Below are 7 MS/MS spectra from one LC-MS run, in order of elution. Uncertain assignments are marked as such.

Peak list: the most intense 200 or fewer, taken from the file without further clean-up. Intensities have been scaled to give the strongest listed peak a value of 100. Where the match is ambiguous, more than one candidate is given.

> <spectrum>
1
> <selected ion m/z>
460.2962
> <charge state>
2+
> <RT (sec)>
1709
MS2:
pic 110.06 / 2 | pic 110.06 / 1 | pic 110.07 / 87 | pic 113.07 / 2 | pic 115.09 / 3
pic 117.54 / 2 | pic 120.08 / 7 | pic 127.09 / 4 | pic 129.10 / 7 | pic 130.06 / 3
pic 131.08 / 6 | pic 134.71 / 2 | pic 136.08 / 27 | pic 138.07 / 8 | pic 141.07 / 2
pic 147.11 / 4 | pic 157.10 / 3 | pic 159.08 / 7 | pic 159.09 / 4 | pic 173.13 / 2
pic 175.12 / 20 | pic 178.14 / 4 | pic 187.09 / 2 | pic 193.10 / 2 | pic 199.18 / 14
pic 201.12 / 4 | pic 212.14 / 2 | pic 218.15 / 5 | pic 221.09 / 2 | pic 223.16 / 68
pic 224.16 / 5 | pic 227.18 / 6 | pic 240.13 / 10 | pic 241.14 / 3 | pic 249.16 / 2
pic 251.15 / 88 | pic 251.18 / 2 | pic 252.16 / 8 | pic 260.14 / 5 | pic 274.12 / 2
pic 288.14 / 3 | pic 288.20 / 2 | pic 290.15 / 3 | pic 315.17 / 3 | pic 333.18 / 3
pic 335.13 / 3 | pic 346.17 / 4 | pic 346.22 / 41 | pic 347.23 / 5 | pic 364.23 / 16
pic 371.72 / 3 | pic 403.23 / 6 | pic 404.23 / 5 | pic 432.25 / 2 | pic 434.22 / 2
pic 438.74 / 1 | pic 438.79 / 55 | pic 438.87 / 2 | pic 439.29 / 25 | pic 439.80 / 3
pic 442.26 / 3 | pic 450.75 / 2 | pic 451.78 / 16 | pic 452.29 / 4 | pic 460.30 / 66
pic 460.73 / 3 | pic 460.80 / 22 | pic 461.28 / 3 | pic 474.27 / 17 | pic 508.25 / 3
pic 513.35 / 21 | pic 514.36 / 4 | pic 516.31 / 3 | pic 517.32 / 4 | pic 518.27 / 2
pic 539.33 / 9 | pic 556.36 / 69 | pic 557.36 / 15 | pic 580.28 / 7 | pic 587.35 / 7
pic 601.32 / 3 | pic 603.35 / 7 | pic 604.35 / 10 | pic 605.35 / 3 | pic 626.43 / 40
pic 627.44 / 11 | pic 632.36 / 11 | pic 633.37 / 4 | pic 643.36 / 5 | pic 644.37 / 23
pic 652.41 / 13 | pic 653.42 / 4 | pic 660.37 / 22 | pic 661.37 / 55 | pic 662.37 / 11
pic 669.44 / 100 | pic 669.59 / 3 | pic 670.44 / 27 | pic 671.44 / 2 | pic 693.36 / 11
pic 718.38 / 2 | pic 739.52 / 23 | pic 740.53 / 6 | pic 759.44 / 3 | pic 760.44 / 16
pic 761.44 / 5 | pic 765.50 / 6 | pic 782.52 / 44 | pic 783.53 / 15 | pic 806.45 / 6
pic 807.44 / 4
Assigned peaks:
175.12 → y1
288.20 → y2
556.36 → y4
669.44 → y5
782.52 → y6
251.15 → b2
364.23 → b3
539.33 → y4-NH3
652.41 → y5-NH3
765.50 → y6-NH3
346.22 → b3-H2O
223.16 → a2
451.78 → parent-NH3++
460.30 → parent++
199.18 → internal LL-CO
227.18 → internal LL
110.07 → imm H
224.16 → a2 M+1
252.16 → b2 M+1
347.23 → b3-H2O M+1
452.29 → parent-NH3++ M+1
460.80 → parent++ M+1
557.36 → y4 M+1
653.42 → y5-NH3 M+1
670.44 → y5 M+1
671.44 → y5 M+2
783.53 → y6 M+1
Candidate: HLLPK(carb)IR (0.90)
Monoisotopic mass: 918.5763 Da
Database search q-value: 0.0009

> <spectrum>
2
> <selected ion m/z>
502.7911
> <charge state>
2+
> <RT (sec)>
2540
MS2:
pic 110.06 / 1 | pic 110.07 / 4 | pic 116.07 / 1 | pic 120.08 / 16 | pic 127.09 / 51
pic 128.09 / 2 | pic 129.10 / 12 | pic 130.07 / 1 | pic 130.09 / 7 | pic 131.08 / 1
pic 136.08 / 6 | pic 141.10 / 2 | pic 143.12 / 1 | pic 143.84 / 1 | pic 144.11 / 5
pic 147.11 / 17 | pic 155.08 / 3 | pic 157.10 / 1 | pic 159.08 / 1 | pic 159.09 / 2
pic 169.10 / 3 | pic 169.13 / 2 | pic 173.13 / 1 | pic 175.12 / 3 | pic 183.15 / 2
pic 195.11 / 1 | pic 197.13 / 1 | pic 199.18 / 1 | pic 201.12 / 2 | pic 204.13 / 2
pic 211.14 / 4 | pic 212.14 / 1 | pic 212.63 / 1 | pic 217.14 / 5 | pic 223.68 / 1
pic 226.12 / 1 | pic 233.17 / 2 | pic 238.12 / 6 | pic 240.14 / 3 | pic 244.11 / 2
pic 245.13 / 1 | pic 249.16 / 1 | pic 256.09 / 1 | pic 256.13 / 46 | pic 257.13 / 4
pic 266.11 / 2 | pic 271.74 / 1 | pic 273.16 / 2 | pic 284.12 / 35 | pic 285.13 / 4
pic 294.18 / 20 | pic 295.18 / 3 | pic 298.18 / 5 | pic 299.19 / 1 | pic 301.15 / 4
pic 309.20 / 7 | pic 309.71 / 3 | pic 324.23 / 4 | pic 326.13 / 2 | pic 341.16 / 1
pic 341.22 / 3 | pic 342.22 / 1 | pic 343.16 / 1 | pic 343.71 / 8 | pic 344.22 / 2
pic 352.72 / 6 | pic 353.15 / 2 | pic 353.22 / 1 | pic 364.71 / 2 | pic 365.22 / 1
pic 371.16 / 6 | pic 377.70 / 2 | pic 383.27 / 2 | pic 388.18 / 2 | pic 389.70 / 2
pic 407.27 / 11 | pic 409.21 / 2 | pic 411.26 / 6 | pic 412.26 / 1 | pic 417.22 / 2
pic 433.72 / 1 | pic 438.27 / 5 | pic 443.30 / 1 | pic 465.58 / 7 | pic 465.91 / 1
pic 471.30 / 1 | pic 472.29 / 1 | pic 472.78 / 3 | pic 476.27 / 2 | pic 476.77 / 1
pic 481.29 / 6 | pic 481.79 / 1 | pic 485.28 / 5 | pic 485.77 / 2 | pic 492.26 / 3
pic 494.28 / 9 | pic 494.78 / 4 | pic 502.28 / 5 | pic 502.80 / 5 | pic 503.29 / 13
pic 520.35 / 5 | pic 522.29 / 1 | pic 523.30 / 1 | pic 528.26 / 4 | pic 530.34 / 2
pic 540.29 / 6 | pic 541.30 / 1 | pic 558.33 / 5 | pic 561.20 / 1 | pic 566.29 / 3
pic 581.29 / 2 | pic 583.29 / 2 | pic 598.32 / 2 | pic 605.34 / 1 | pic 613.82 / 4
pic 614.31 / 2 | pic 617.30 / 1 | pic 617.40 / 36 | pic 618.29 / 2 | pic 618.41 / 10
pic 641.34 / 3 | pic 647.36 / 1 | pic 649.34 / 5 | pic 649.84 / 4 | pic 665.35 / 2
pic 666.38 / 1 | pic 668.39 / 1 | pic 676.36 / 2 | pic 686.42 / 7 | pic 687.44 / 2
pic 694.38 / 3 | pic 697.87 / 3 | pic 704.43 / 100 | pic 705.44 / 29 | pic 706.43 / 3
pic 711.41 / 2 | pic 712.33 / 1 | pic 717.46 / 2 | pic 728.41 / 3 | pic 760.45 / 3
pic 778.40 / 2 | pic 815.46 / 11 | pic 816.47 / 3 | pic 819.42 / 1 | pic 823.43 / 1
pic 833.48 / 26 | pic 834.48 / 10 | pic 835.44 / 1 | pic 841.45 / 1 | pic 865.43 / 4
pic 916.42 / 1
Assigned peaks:
147.11 → y1
294.18 → y2
407.27 → y3
520.35 → y4
617.40 → y5
309.20 → y5++
704.43 → y6
352.72 → y6++
833.48 → y7
301.15 → b2
388.18 → b3
598.32 → b5
711.41 → b6
129.10 → y1-H2O
130.09 → y1-NH3
686.42 → y6-H2O
343.71 → y6-H2O++
815.46 → y7-H2O
284.12 → b2-NH3
371.16 → b3-NH3
581.29 → b5-NH3
694.38 → b6-NH3
841.45 → b7-NH3
144.11 → a1
273.16 → a2
494.28 → parent-NH3++
502.80 → parent++
183.15 → internal PL-CO
211.14 → internal PL
298.18 → internal SPL
324.23 → internal PLL
411.26 → internal SPLL
471.30 → internal PLLF
120.08 → imm F
285.13 → b2-NH3 M+1
295.18 → y2 M+1
309.71 → y5++ M+1
344.22 → y6-H2O++ M+1
353.22 → y6++ M+1
412.26 → internal SPLL M+1
618.41 → y5 M+1
705.44 → y6 M+1
706.43 → y6 M+2
816.47 → y7-H2O M+1
834.48 → y7 M+1
Candidate: K(carb)ESPLLFK (0.80) or (carb)-KESPLLFK (0.10)
The doubt is over which residue is modified.

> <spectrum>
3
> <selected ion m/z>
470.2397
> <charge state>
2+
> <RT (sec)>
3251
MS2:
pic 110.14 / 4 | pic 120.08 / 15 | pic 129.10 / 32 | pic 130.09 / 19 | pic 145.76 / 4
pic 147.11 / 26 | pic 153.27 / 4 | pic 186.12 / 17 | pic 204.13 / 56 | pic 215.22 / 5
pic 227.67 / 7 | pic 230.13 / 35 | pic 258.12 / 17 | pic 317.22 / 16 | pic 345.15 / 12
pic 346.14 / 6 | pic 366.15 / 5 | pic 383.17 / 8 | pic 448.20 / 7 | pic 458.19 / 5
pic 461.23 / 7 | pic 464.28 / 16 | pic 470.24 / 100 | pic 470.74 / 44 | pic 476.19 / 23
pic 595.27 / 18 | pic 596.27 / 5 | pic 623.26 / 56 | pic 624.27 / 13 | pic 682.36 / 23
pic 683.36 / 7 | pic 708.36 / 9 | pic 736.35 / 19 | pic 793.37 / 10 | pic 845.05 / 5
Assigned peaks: no ion series assigned
Candidate: unassigned

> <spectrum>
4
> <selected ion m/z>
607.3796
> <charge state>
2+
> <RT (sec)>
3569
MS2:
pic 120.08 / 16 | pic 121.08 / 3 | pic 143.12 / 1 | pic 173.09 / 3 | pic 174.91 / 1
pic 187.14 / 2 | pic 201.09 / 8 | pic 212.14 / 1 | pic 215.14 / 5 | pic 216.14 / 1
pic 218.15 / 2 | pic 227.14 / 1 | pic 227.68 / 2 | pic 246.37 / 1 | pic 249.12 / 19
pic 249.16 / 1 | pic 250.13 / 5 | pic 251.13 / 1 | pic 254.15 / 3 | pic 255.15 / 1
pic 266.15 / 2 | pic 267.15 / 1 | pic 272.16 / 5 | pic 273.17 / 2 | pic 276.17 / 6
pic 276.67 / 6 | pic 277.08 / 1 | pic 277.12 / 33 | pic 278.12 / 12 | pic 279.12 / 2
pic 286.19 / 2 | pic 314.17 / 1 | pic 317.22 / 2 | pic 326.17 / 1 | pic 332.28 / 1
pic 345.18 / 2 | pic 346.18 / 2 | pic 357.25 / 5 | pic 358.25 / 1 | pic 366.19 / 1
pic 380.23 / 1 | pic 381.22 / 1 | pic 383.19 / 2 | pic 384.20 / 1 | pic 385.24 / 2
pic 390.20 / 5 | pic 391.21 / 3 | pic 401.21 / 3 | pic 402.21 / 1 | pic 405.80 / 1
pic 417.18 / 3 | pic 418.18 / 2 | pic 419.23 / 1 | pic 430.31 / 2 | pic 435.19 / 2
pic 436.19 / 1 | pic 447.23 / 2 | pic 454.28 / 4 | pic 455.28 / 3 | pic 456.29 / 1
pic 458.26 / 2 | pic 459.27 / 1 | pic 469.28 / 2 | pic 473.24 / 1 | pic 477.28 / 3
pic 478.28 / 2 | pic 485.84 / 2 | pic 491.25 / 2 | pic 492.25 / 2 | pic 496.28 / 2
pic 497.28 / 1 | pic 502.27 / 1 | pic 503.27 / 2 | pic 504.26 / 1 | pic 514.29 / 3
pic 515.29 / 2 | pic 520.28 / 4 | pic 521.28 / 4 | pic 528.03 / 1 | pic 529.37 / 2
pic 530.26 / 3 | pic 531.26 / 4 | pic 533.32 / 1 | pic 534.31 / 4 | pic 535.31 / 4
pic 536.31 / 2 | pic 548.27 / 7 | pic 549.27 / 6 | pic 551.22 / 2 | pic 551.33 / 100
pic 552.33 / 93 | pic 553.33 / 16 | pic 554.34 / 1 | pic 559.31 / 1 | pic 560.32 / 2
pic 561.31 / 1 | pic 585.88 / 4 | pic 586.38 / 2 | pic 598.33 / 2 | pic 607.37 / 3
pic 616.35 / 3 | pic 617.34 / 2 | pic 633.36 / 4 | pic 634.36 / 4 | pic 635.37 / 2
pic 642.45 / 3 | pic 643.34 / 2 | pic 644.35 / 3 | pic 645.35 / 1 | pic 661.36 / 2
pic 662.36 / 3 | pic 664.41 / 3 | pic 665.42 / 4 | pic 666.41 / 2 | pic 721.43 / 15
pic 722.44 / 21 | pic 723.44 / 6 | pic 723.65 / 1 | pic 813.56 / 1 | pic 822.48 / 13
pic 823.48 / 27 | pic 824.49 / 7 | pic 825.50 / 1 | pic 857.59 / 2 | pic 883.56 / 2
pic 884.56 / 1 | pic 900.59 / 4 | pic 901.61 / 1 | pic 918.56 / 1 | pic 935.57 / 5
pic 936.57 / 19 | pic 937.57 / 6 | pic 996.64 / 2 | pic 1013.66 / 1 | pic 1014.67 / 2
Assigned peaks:
218.15 → y2
317.22 → y3
430.31 → y4
529.37 → y5
642.45 → y6
813.56 → y7
900.59 → y8
1013.66 → y9
201.09 → b2
314.17 → b3
401.21 → b4
883.56 → y8-NH3
996.64 → y9-NH3
383.19 → b4-H2O
173.09 → a2
402.21 → b4 M+1
884.56 → y8-NH3 M+1
Candidate: AELSK(carb)LVIVAK (0.40) or another sequence or form (0.60)

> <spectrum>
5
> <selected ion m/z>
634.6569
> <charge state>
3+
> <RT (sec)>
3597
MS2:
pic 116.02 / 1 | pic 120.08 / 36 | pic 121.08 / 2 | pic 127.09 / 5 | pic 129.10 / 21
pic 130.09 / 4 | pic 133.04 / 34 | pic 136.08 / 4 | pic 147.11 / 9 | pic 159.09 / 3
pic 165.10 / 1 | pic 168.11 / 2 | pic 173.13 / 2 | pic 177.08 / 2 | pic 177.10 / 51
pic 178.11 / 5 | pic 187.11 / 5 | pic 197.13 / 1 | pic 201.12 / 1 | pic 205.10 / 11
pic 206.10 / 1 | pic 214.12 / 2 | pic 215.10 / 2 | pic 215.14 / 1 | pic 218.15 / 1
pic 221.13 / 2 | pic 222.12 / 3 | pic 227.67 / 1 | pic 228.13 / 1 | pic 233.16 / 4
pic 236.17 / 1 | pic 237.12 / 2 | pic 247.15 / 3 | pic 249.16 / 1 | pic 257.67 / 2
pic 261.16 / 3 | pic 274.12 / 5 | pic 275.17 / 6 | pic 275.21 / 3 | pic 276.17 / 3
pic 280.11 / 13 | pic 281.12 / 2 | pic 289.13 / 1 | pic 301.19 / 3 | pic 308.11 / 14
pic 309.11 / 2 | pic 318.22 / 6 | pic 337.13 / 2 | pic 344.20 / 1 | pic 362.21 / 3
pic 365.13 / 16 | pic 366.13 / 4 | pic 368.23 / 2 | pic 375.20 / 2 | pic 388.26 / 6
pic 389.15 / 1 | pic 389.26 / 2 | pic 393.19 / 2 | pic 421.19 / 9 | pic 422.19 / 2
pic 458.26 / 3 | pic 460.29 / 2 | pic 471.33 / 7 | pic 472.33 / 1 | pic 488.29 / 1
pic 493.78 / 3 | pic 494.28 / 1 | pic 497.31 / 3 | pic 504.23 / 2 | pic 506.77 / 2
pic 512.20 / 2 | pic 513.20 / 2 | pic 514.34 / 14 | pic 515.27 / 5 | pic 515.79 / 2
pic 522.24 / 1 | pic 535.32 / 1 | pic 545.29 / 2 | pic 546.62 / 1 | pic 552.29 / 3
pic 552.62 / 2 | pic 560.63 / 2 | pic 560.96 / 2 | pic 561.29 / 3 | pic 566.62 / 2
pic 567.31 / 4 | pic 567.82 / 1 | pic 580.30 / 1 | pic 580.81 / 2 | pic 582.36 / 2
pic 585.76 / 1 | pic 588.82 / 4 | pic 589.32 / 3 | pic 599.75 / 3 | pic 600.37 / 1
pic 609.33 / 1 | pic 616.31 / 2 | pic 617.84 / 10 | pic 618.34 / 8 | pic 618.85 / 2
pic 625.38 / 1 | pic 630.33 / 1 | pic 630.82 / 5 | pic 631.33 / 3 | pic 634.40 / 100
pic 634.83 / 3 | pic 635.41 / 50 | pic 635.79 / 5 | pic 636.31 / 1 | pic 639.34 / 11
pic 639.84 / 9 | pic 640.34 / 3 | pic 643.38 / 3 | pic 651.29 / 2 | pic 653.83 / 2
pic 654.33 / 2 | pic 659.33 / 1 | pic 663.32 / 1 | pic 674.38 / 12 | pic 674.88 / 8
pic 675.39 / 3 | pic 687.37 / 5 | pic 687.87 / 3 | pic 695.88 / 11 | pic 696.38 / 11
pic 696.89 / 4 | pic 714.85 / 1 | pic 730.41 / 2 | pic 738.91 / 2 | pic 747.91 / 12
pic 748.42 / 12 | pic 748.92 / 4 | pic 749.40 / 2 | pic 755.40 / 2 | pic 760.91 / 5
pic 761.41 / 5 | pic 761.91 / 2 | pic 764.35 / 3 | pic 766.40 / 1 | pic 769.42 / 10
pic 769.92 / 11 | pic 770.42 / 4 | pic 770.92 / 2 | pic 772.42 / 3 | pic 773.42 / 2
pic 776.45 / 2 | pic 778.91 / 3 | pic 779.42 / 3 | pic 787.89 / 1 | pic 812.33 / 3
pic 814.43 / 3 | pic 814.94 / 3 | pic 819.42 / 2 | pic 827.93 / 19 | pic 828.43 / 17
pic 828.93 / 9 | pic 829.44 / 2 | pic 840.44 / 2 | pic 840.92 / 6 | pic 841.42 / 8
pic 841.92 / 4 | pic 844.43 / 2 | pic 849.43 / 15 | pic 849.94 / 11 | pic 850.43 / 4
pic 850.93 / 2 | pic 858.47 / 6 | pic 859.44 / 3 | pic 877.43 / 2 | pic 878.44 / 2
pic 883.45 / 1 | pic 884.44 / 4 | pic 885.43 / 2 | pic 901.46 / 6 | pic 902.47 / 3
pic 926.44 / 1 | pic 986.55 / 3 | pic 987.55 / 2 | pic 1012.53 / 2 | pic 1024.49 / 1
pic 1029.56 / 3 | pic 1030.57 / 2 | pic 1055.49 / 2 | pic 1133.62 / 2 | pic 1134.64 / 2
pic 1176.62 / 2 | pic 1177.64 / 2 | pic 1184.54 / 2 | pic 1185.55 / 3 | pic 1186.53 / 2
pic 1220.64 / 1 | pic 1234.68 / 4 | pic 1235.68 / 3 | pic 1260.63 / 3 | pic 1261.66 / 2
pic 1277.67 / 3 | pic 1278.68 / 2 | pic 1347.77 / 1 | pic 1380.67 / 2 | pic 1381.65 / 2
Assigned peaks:
147.11 → y1
318.22 → y2
514.34 → y4
257.67 → y4++
643.38 → y5
772.42 → y6
901.46 → y7
1029.56 → y8
1176.62 → y9
588.82 → y9++
1277.67 → y10
639.34 → y10++
695.88 → y11++
769.42 → y12++
849.43 → y13++
566.62 → y13+++
205.10 → b2
365.13 → b3
512.20 → b4
129.10 → y1-H2O
130.09 → y1-NH3
301.19 → y2-NH3
497.31 → y4-NH3
249.16 → y4-NH3++
755.40 → y6-NH3
883.45 → y7-H2O
884.44 → y7-NH3
1012.53 → y8-NH3
506.77 → y8-NH3++
580.30 → y9-NH3++
1260.63 → y10-NH3
630.33 → y10-H2O++
630.82 → y10-NH3++
687.37 → y11-NH3++
760.91 → y12-NH3++
840.44 → y13-H2O++
840.92 → y13-NH3++
177.10 → a2
337.13 → a3
197.13 → internal PV
215.14 → internal IT
233.16 → internal FI-CO
261.16 → internal FI
276.17 → internal FK
280.11 → internal FC(cam)-CO
308.11 → internal FC(cam)
344.20 → internal FIT-H2O
362.21 → internal FIT
368.23 → internal PVK(carb)
421.19 → internal C(cam)FI
522.24 → internal C(cam)FIT
120.08 → imm F
133.04 → imm C(cam)
121.08 → imm F M+1
178.11 → a2 M+1
206.10 → b2 M+1
281.12 → internal FC(cam)-CO M+1
309.11 → internal FC(cam) M+1
366.13 → b3 M+1
422.19 → internal C(cam)FI M+1
580.81 → y9-NH3++ M+1
589.32 → y9++ M+1
631.33 → y10-NH3++ M+1
639.84 → y10++ M+1
640.34 → y10++ M+2
687.87 → y11-NH3++ M+1
696.38 → y11++ M+1
696.89 → y11++ M+2
761.41 → y12-NH3++ M+1
761.91 → y12-NH3++ M+2
769.92 → y12++ M+1
770.42 → y12++ M+2
770.92 → y12++ M+3
773.42 → y6 M+1
841.42 → y13-NH3++ M+1
841.92 → y13-NH3++ M+2
849.94 → y13++ M+1
850.43 → y13++ M+2
850.93 → y13++ M+3
1030.57 → y8 M+1
1278.68 → y10 M+1
Candidate: GFC(cam)FITFKEEEPVK(carb)K (0.90)
Monoisotopic mass: 1900.9393 Da
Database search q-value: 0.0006

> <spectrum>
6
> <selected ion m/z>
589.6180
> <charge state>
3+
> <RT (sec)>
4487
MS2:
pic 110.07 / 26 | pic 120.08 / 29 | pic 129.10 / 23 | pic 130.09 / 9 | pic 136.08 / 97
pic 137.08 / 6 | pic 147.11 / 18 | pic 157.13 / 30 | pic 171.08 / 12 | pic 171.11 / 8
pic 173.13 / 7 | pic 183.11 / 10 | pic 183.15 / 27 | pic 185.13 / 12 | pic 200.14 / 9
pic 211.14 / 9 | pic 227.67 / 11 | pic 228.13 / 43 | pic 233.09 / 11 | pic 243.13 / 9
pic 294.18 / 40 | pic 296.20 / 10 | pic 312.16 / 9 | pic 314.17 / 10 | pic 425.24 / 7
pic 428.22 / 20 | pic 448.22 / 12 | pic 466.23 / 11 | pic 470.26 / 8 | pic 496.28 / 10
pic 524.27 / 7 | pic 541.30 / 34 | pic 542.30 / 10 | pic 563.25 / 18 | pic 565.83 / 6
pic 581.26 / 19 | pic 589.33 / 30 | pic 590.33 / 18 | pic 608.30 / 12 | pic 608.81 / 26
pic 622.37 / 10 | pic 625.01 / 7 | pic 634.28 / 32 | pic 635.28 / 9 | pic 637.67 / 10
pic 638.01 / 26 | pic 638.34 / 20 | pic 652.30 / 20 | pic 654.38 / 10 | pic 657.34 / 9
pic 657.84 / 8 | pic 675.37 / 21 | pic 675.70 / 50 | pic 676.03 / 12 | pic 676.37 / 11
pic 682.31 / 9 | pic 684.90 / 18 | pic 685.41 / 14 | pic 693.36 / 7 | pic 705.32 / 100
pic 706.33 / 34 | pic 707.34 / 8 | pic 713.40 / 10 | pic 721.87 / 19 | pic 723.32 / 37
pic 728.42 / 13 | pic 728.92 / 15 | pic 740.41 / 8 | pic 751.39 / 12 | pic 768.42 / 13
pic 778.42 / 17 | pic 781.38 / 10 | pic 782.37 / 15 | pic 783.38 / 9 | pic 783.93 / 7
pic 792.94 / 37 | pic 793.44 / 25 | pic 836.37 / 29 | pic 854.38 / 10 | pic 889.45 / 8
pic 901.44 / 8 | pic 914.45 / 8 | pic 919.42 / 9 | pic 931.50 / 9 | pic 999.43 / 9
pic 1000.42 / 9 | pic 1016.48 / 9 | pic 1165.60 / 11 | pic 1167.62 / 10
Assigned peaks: no ion series assigned
Candidate: no peptide assigned

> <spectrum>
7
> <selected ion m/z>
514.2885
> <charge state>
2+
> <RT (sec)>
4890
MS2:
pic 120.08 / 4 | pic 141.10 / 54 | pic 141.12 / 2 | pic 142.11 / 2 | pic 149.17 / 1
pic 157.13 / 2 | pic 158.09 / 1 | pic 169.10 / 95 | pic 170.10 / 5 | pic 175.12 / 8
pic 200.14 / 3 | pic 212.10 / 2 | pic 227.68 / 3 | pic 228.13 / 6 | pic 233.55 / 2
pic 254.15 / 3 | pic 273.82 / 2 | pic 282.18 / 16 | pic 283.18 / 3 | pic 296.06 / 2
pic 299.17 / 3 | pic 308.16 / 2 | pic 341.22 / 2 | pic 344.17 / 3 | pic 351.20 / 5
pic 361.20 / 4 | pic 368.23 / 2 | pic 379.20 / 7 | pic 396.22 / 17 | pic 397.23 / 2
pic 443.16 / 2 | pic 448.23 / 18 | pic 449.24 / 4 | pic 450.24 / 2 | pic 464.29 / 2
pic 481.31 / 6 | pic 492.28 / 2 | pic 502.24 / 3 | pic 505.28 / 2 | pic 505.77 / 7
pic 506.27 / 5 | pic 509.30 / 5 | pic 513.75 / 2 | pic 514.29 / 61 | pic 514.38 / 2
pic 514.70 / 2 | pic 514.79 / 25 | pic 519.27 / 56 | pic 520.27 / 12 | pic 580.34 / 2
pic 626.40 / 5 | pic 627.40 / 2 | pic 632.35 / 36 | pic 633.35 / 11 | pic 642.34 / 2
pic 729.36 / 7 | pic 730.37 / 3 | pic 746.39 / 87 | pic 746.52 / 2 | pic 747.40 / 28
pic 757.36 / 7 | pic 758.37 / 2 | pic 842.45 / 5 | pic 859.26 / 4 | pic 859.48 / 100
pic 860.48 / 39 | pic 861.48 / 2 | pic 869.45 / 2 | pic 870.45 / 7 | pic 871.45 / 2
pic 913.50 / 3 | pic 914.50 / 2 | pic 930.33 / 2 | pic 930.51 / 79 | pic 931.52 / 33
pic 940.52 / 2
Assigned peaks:
175.12 → y1
361.20 → y2
448.23 → y3
519.27 → y4
632.35 → y5
746.39 → y6
859.48 → y7
930.51 → y8
169.10 → b2
282.18 → b3
396.22 → b4
509.30 → b5
580.34 → b6
158.09 → y1-NH3
344.17 → y2-NH3
502.24 → y4-NH3
729.36 → y6-NH3
842.45 → y7-NH3
913.50 → y8-NH3
379.20 → b4-NH3
492.28 → b5-NH3
141.10 → a2
368.23 → a4
481.31 → a5
505.28 → parent-H2O++
505.77 → parent-NH3++
514.29 → parent++
200.14 → internal LN-CO
228.13 → internal LN
299.17 → internal ALN
341.22 → internal LNL
142.11 → a2 M+1
170.10 → b2 M+1
283.18 → b3 M+1
397.23 → b4 M+1
449.24 → y3 M+1
450.24 → y3 M+2
506.27 → parent-NH3++ M+1
514.79 → parent++ M+1
520.27 → y4 M+1
633.35 → y5 M+1
730.37 → y6-NH3 M+1
747.40 → y6 M+1
860.48 → y7 M+1
861.48 → y7 M+2
914.50 → y8-NH3 M+1
931.52 → y8 M+1
Candidate: PALNLASWR (0.99)
Monoisotopic mass: 1026.5611 Da
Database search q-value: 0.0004

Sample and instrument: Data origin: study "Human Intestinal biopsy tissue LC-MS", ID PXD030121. The specimen is from Homo sapiens. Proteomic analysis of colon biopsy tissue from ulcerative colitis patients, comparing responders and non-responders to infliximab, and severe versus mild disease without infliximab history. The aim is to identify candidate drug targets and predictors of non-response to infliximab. Recorded for this sample: material: colon biopsy tissue; clinical group: severe ulcerative colitis; treatment: none (no infliximab history). The protein sample was treated with trypsin for digestion. MS/MS on Orbitrap Exploris 480, fragmentation by HCD.